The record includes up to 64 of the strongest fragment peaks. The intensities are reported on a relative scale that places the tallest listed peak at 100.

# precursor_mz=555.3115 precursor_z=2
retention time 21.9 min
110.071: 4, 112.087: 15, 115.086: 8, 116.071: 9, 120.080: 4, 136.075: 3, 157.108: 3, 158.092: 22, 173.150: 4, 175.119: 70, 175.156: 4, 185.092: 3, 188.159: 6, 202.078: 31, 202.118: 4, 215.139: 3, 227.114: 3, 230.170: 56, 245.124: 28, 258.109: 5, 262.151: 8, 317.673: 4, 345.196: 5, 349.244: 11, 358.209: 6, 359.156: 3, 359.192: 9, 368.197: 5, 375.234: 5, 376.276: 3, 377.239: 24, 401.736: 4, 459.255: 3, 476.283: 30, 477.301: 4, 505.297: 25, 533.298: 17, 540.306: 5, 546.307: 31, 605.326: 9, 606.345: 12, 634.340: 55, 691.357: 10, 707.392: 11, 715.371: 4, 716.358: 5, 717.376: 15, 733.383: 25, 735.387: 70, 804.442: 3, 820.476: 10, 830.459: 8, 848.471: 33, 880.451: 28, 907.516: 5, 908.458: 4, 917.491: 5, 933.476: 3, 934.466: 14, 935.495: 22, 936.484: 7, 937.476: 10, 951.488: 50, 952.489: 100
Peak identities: 175.119 is y1 +R, 262.151 is y2 +S, 375.234 is y3 +L, 476.283 is y4 +T, 605.326 is y5 +E, 733.383 is y6 +Q, 377.239 is b1 +(tmt)-F, 505.297 is b2 +Q, 634.340 is b3 +E, 735.387 is b4 +T, 848.471 is b5 +L, 935.495 is b6 +S, 157.108 is y1-H2O, 158.092 is y1-NH3, 245.124 is y2-NH3, 358.209 is y3-NH3, 459.255 is y4-NH3, 715.371 is y6-H2O, 716.358 is y6-NH3, 717.376 is b4-H2O, 830.459 is b5-H2O, 917.491 is b6-H2O, 349.244 is a1, 477.301 is a2, 606.345 is a3, 707.392 is a4, 820.476 is a5, 546.307 is parent-H2O^2, 215.139 is int. TL, 258.109 is int. QE, 359.156 is int. QET, 112.087 is immonium R-NH3, 120.080 is immonium F, 230.170 is whole tag
Sequence: (tmt)-FQETLSR [secure]
Modifications: a TMT 6/10/11-plex tag on the N-terminus
Backbone bonds with an ion: 6 of 6
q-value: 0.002
From protein: DUF4153 domain-containing protein (EU348_21595, A0A411DTJ6)

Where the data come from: The biological material was derived from Chryseobacterium sp. P567. Sample conditions: strain: WX1; material: cells; time: 24 h; medium: doxycycline degradation medium. The protease here was trypsin. MS2 spectra: HCD, acquired on Orbitrap Exploris 480.